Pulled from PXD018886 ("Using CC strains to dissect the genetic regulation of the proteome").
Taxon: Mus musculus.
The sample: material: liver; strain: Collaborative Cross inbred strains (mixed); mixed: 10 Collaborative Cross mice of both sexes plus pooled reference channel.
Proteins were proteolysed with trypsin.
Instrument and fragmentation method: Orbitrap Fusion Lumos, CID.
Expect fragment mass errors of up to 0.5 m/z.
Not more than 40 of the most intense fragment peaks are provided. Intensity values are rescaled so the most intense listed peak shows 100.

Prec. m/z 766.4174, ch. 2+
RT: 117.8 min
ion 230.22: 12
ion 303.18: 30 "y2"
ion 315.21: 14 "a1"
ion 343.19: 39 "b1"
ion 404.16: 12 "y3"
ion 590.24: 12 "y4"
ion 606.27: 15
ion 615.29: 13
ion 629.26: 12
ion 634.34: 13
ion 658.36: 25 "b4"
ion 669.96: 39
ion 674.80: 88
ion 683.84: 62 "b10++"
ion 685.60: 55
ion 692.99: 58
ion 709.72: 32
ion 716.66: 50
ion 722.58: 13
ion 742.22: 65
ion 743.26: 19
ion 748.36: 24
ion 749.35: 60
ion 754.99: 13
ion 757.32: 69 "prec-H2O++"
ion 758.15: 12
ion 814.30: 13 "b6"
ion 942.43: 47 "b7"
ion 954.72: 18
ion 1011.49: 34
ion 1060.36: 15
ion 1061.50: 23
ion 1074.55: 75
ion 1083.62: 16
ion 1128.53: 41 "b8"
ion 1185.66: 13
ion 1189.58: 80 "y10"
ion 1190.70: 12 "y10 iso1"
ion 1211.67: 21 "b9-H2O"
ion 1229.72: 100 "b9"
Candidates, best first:
  [TMT6plex]-LPAFVGQWTHF [99%]
Elemental formula: C73[13C]4H107N16[15N]O16
Calculated mass: 1530.8186 Da
Mass error: +1.1 ppm
Backbone bonds with an ion: 7 of 10
Source protein: Collagen alpha-1(XVIII) chain (Col18a1, P39061)
Protein positions: 606-616
Termini: one end was not made by the enzyme
Order not fixed by the main ion series: P2-F4, V5-G6